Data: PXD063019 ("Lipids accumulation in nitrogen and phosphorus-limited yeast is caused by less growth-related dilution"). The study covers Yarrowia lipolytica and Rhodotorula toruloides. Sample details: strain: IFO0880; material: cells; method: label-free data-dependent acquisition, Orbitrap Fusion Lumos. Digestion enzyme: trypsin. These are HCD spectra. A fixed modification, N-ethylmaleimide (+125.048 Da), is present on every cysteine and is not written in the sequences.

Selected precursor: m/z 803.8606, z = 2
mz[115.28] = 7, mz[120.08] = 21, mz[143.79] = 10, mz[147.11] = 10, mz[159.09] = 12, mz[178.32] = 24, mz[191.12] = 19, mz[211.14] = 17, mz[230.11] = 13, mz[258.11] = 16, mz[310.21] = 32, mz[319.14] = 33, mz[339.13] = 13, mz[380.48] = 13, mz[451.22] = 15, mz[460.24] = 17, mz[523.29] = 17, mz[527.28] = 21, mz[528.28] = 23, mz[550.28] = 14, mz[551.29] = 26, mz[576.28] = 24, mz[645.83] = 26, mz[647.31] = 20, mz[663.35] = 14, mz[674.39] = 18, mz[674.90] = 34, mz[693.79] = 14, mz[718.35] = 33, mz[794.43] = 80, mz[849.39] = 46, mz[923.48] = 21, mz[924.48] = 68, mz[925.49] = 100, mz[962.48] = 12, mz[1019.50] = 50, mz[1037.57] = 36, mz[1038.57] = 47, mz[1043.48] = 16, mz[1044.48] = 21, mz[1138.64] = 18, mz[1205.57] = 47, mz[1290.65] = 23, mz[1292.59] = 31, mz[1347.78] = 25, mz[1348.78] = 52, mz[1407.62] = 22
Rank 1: GAADSGEGLMAASGLHY
Assignment confidence: 99%
Mods: none
Monoisotopic mass: 1605.7093 Da
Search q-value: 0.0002
Precursor neutral mass: 1605.707 Da
Cleavage: one end was not made by the enzyme
Assignments:
y2: 319.14
y5: 576.28
y6: 647.31
y7: 718.35
y8: 849.39
y9: 962.48
y10: 1019.50
y12: 1205.57
y13: 1292.59
y14: 1407.62
int AAS: 230.11
int AAD: 258.11